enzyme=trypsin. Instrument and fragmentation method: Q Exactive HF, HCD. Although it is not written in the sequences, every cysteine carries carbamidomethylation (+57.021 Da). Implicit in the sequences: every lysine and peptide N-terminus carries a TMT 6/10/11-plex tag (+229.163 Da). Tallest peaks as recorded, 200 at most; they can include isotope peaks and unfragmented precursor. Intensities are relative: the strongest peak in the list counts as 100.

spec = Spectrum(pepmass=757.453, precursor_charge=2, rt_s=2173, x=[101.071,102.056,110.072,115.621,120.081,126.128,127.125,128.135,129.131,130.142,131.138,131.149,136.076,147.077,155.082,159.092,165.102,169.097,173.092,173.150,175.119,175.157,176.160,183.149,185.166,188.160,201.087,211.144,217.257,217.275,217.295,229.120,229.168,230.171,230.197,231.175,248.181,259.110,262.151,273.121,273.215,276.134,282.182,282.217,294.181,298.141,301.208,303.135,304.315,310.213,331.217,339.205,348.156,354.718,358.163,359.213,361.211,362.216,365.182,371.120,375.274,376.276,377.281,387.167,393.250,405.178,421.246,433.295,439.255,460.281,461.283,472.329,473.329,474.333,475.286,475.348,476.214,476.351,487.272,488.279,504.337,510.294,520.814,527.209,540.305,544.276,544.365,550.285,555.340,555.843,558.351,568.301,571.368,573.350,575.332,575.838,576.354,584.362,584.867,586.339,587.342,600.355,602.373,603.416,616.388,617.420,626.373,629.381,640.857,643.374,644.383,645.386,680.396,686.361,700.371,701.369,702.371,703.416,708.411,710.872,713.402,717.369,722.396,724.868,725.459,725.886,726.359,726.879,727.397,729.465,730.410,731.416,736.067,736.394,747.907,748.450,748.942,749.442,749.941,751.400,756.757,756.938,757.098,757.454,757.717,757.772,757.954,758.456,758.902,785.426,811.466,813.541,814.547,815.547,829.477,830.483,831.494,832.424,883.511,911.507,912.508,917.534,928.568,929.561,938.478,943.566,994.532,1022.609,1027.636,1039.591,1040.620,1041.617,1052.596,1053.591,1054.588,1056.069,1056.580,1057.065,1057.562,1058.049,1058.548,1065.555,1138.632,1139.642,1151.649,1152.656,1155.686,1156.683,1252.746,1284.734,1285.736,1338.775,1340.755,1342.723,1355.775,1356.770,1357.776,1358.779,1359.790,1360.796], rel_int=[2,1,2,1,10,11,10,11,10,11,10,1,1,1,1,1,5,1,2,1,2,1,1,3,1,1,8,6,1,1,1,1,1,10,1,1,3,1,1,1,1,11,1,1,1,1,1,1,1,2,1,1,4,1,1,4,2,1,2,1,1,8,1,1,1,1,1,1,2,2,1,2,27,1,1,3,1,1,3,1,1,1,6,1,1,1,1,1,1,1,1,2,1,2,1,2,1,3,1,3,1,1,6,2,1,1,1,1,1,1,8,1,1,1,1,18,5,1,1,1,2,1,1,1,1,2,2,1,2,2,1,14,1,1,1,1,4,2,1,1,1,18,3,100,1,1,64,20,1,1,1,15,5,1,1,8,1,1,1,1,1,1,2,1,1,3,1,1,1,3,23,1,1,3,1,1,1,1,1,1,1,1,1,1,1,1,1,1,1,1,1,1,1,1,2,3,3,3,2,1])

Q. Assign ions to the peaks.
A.
- immonium Q, 101.071
- immonium E, 102.056
- tag reporter, 126.128
- tag reporter, 127.125
- tag reporter, 128.135
- tag reporter, 129.131
- tag reporter, 130.142
- tag reporter, 131.138
- tag reporter, 131.149
- tag ion, 230.171
- tag ion M+1, 231.175
- a1, 331.217
- PLQ internal, 339.205
- b1, 359.213
- y1, 376.276
- y1 M+1, 377.281
- y2, 475.348
- y2 M+1, 476.351
- b2, 487.272
- b2 M+1, 488.279
- a3, 558.351
- b3, 586.339
- b3 M+1, 587.342
- b4, 701.369
- b4 M+1, 702.371
- parent-H2O²⁺, 748.450
- parent-NH3²⁺, 748.942
- parent-NH3²⁺ M+1, 749.442
- parent-NH3²⁺ M+2, 749.941
- parent²⁺, 757.454
- parent²⁺ M+1, 757.954
- parent²⁺ M+2, 758.456
- y5, 813.541
- y5 M+1, 814.547
- y5 M+2, 815.547
- a6, 883.511
- b6, 911.507
- b6 M+1, 912.508
- y6, 928.568
- y7, 1027.636
- b8, 1138.632
- b8 M+1, 1139.642
- y8, 1155.686
- y8 M+1, 1156.683

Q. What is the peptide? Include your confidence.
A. EQVDPLQVK
Match confidence: 99%

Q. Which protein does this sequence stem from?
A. Microtubule-actin cross-linking factor 1 (Macf1, D3ZHV2), residues 3215 to 3223.

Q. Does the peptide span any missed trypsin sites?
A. There are none.